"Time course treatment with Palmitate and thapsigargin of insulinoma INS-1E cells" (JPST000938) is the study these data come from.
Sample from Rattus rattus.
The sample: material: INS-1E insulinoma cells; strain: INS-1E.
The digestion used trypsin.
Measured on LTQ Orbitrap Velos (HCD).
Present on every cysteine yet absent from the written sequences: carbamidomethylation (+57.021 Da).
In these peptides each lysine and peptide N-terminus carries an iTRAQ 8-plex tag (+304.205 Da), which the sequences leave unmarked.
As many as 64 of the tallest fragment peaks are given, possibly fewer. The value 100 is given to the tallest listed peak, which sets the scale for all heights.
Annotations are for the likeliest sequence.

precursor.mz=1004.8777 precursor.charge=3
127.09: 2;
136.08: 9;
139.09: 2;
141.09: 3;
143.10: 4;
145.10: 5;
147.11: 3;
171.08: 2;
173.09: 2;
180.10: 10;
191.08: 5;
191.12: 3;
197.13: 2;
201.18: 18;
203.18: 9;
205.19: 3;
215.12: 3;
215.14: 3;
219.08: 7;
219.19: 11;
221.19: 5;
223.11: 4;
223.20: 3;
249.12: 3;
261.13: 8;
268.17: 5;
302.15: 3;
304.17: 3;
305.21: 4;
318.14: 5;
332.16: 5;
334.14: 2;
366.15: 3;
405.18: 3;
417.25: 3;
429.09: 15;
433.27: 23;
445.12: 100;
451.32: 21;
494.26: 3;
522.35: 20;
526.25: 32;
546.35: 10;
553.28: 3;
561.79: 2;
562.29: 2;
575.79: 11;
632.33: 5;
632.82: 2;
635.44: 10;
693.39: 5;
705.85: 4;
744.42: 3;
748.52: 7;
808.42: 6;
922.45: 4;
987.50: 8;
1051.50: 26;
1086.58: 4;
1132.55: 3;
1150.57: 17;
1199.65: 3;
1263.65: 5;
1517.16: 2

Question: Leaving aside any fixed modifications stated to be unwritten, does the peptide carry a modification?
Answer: Affirmative: oxidation on M3 and oxidation on M9.

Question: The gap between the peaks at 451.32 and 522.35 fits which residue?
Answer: Gap 71.03: alanine (A), residue mass 71.04.

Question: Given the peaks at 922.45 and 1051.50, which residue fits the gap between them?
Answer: Between the peaks lies a gap of 129.05, matching glutamate (E), for which the residue mass is 129.04.

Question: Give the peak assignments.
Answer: 136.08 -> immonium Y, 305.21 -> cleaved tag, 332.16 -> int. LM[Oxidation]A, 366.15 -> int. M[Oxidation]AF, 433.27 -> b1, 451.32 -> y1, 522.35 -> y2, 546.35 -> b2, 635.44 -> y3, 693.39 -> b3, 744.42 -> b4-64, 748.52 -> y4, 808.42 -> b4, 922.45 -> b5, 987.50 -> b6-64, 1051.50 -> b6, 1086.58 -> b7-64, 1132.55 -> b7-18, 1150.57 -> b7, 1199.65 -> b8-64, 1263.65 -> b8

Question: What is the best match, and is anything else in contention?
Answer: QLM[Oxidation]DNEVLM[Oxidation]AFTSYATIILAK
Confidence: very high

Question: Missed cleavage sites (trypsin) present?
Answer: No.

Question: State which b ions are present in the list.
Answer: b1, b2, b3, b4, b5, b6, b7 and b8.